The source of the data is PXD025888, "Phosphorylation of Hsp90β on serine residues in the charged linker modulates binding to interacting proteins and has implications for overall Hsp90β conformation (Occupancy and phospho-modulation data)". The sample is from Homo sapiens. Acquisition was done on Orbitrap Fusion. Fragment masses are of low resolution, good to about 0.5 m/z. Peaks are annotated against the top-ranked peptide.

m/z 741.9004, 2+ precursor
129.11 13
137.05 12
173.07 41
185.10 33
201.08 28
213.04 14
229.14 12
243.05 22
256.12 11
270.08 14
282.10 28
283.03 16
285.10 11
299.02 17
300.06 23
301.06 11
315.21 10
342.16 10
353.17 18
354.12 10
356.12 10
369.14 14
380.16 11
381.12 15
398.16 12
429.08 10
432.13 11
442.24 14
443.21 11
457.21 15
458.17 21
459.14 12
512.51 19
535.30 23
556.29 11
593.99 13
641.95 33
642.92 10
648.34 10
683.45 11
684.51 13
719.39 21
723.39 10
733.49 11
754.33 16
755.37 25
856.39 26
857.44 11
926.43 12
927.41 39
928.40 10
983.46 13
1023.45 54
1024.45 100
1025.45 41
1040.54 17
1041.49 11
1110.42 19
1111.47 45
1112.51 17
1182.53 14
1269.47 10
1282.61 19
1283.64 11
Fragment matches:
y2+: 270.08
y3+: 398.16
y4+: 535.30
y5+: 648.34
y6+: 719.39
y7+: 856.39
y8+: 927.41
y9+: 1040.54
y11+: 1282.61
y11++: 641.95
b2+: 201.08
b3+: 315.21
b4+: 443.21
b5+: 556.29
y1-H2O+: 137.05
y3-H2O+: 380.16
y3-NH3+: 381.12
a2+: 173.07
y7+ isotope: 857.44
y8+ isotope: 928.40
y9+ isotope: 1041.49
y11+ isotope: 1283.64
First choice: TVNQLAHALHQDK(+8)
Probability correct: 0.99
Modified residues: a heavy SILAC label on K13
Formula: C57[13C]6H103N19[15N]2O20
Monoisotopic mass: 1481.7830 Da
Error: +2.2 ppm
Protein's organism: Homo sapiens
Order taken from the database: T1-V2, D12-K13